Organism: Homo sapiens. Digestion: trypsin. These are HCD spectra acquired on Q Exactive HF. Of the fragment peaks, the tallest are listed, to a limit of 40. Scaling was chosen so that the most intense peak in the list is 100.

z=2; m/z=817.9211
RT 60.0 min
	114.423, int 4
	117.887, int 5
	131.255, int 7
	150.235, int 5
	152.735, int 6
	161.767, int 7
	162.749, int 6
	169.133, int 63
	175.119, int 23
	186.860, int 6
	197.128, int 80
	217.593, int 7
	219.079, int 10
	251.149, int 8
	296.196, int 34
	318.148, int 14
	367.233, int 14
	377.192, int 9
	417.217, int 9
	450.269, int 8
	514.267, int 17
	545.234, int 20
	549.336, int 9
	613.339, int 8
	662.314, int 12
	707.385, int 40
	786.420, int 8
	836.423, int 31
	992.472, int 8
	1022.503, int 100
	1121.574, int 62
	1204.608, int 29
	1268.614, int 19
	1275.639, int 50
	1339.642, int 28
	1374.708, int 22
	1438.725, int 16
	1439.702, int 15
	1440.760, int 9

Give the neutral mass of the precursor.
M = (m/z − 1.00728) × 2 = 1633.828 Da.

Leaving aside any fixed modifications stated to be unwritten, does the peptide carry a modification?
Yes. To be listed: oxidation on M5.

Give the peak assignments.
y8 at 1022.50; b2 at 197.13; a2 at 169.13; y9 at 1121.57; y11-CH4SO at 1275.64; y6 at 707.39; b3 at 296.20; y7 at 836.42; y10-CH4SO at 1204.61; y11 at 1339.64; y1 at 175.12; y12-CH4SO at 1374.71; y10 at 1268.61; b5 at 514.27; y12 at 1438.73; internal VAM(+15.99) at 318.15; b4 at 367.23; internal AM(+15.99) at 219.08; b6-CH4SO at 549.34; internal VVAM(+15.99) at 417.22; b5-CH4SO at 450.27; b6 at 613.34

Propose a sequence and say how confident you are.
1) PVVAM(+15.99)VWEGYNVVR | 0.99

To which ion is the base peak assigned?
You are looking at y8 at m/z 1022.503, which corresponds to the last 8 residues (WEGYNVVR), charge 1+.

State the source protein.
Nucleoside diphosphate kinase, mitochondrial (NME4, O00746), residues 105 to 118.

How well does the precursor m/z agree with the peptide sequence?
The calculated m/z is 817.9216, so the error is -0.6 ppm.